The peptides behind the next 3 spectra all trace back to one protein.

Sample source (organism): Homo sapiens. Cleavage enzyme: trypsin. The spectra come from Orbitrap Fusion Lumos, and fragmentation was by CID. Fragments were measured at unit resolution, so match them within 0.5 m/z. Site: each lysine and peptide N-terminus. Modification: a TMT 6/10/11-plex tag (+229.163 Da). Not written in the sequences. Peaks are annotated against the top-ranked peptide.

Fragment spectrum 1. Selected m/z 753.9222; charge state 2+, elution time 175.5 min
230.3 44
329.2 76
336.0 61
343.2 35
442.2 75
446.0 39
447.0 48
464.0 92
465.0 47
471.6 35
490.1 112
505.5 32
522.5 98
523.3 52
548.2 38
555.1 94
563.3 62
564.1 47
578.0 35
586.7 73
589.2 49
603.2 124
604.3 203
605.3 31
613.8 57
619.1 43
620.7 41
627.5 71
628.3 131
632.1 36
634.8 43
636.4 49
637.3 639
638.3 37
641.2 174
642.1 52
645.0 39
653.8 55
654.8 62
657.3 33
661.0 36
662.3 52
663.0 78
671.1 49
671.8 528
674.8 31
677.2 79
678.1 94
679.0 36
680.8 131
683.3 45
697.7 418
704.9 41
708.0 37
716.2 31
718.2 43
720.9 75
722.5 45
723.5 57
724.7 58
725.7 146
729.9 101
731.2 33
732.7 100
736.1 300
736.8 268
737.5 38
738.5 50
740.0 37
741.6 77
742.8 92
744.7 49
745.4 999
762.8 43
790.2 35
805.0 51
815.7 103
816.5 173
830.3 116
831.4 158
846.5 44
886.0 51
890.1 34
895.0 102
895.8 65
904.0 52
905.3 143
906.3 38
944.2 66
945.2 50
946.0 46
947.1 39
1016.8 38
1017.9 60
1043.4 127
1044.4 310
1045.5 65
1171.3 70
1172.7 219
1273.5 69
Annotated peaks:
  336.0 y(3)
  464.0 y(4)
  677.2 y(6)
  790.2 y(7)
  343.2 b(1)
  490.1 b(2)
  603.2 b(3)
  830.3 b(6)
  1043.4 b(8)
  446.0 y(4)-18
  447.0 y(4)-17
Likeliest peptide: LFIGGLNVQTSE (0.99)

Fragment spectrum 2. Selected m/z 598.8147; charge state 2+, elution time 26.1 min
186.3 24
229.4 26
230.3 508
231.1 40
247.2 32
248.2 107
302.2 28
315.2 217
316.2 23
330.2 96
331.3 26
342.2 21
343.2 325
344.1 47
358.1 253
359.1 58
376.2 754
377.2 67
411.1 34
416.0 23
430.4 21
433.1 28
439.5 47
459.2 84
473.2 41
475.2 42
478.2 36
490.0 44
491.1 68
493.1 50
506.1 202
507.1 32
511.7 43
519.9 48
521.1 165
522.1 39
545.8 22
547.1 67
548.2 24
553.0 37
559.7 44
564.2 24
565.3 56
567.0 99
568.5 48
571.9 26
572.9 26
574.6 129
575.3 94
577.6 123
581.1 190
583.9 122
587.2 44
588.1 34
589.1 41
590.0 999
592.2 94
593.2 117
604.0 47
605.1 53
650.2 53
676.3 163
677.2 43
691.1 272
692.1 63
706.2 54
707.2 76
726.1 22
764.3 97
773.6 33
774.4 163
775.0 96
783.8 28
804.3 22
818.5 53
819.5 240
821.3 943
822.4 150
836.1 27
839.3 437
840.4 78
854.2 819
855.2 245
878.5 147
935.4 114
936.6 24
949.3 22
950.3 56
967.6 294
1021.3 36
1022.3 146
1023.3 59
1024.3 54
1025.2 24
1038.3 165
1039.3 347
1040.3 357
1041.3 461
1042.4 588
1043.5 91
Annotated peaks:
  376.2 y(4)
  433.1 y(5)
  547.1 y(7)
  691.1 y(9)
  854.2 y(10)
  343.2 b(1)
  506.1 b(2)
  593.2 b(3)
  650.2 b(4)
  707.2 b(5)
  764.3 b(6)
  821.3 b(7)
  878.5 b(8)
  935.4 b(9)
  1022.3 b(10)
  358.1 y(4)-18
  587.2 y(8)-17
  575.3 b(3)-18
  315.2 a(1)
  478.2 a(2)
  565.3 a(3)
  590.0 p-18^2+
  377.2 y(4) M+1
  507.1 b(2) M+1
  548.2 y(7) M+1
  692.1 y(9) M+1
  822.4 b(7) M+1
  855.2 y(10) M+1
  1023.3 b(10) M+1
Likeliest peptide: IYSGGGGGGSR (0.99)

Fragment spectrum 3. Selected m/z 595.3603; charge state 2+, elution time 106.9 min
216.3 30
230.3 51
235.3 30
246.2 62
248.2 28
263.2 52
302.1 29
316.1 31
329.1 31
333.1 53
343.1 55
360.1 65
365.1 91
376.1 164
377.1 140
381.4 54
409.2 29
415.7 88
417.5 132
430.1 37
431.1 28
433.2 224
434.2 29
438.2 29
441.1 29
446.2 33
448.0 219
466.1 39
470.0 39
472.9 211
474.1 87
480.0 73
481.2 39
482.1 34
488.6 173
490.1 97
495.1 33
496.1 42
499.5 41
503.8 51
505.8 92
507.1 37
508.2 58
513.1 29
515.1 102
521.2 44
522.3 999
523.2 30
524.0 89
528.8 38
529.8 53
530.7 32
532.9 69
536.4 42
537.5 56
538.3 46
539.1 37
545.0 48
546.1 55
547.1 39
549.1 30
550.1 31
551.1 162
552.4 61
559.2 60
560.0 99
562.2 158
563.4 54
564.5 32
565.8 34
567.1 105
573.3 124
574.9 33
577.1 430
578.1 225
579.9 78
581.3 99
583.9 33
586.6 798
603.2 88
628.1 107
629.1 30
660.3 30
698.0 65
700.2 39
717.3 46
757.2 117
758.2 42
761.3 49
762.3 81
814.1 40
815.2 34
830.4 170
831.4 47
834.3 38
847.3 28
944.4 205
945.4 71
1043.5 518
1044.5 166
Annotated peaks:
  360.1 y(3)
  700.2 y(7)
  847.3 y(8)
  490.1 b(2)
  603.2 b(3)
  660.3 b(4)
  717.3 b(5)
  830.4 b(6)
  944.4 b(7)
  1043.5 b(8)
  513.1 y(5)-17
  586.6 p-18^2+
  831.4 b(6) M+1
  945.4 b(7) M+1
  1044.5 b(8) M+1
Likeliest peptide: LFIGGLNVQ (0.99)

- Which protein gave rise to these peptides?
  Heterogeneous nuclear ribonucleoprotein A0 (HNRNPA0, Q13151).

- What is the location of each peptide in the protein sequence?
  LFIGGLNVQ (9-17), LFIGGLNVQTSE (9-20), IYSGGGGGGSR (179-189).

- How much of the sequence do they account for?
  Of the 305 residues in the protein, the peptides cover 23, or 8%.